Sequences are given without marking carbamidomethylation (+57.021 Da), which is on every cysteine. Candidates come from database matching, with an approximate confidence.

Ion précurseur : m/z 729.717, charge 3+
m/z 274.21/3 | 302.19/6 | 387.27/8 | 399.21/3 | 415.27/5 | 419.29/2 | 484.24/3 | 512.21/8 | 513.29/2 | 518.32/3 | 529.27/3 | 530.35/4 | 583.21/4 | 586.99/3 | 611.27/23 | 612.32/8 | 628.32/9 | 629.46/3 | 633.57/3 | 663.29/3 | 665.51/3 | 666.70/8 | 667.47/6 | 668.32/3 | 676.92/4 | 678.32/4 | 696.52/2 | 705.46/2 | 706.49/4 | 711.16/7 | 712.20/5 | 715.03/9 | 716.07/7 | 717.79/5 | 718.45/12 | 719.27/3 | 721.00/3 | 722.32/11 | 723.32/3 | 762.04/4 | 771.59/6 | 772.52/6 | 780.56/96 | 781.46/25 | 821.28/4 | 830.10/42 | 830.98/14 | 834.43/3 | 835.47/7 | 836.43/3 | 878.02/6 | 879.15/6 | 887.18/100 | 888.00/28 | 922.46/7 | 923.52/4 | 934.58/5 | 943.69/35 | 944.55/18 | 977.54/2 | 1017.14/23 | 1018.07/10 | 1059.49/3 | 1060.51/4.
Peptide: GPFLNVINCLHSLGFVANSK (0.99)
Modifications: only the fixed ones
Chemical formula: C99H155N27O27S
Cleavages seen: 14 of 19
Measured neutral mass: 2186.129 Da
Order not shown by the fragments: G1-P2, I7-C9, A17-N18, S19-K20
Fragment ions: 419.29: y4, 518.32: y5, 722.32: y7, 922.46: y9, 1059.49: y10, 530.35: y10^2+, 586.99: y11^2+, 780.56: y14^2+, 830.10: y15^2+, 887.18: y16^2+, 943.69: y17^2+, 1017.14: y18^2+, 302.19: b3, 415.27: b4, 529.27: b5, 628.32: b6, 676.92: b12^2+, 762.04: b14^2+, 977.54: b18^2+, 715.03: y13-H2O^2+, 512.21: b5-NH3, 611.27: b6-NH3, 274.21: a3, 513.29: b5-NH3 13C, 612.32: b6-NH3 13C, 629.46: b6 13C, 923.52: y9 13C

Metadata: Sample source (organism): Magallana gigas. Conditions of this sample: material: gill mitochondria; extract: phosphoprotein-enriched mitochondrial proteins. Proteins were subjected to digestion with trypsin. MS2 resolution: low (0.5 m/z tolerance).